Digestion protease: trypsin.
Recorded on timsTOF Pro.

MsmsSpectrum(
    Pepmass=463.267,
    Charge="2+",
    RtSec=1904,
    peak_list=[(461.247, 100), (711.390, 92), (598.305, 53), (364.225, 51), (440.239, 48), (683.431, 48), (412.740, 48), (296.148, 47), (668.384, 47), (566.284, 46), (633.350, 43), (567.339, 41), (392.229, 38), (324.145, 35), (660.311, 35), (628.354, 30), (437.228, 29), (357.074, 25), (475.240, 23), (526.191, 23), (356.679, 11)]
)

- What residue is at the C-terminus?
  K (lysine).

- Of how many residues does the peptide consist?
  7 amino acid residues.

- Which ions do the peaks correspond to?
  y6++: 412.740
LHW internal: 437.228
y3: 461.247
y4: 598.305
b5-H2O: 633.350
y5: 711.390

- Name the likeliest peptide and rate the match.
  1. TLLHWQK [high]

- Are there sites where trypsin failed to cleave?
  No missed cleavages.